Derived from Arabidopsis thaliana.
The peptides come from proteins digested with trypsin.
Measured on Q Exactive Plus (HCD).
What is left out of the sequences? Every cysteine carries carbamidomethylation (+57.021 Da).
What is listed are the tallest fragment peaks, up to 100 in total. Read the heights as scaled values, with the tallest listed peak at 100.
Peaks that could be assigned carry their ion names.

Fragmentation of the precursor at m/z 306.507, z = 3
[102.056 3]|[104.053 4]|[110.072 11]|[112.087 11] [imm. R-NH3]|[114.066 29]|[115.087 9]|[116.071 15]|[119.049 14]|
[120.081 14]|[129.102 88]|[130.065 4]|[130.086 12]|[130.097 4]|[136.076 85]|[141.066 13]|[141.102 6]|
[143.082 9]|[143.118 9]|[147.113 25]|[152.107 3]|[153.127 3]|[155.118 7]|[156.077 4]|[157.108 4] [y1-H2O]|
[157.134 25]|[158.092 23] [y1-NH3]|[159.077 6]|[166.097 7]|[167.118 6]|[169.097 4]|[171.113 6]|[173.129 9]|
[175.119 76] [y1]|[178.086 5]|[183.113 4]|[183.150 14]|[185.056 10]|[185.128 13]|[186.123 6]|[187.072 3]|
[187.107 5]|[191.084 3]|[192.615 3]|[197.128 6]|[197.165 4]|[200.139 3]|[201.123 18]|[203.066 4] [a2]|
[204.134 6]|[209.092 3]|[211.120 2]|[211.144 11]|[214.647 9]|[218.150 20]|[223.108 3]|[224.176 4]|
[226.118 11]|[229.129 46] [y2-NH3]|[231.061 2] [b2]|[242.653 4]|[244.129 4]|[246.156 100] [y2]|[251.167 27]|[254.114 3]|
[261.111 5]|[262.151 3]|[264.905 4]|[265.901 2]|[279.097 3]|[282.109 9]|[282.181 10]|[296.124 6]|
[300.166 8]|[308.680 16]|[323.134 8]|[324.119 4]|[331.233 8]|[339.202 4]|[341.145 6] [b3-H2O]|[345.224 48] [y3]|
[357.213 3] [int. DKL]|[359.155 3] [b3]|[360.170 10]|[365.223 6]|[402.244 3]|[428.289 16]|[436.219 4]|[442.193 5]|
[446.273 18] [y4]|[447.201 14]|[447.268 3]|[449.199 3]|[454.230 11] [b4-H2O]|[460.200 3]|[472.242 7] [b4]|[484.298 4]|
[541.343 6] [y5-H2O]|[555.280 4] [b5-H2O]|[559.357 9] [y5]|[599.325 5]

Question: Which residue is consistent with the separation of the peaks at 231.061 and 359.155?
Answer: The observed gap, 128.094, agrees with the residue mass of lysine (K), 128.095.

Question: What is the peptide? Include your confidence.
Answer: DDKLTVAR
ID confidence: 99%

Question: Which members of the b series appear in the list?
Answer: b2, b3 and b4.

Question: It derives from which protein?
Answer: ATP synthase subunit beta-1, mitochondrial (At5g08670, P83483), residues 476 to 483; the same sequence is also encoded elsewhere (other genes: 4).

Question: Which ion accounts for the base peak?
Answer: Ion: y2. m/z: 246.156. Corresponds to the last 2 residues (AR), charge 1+.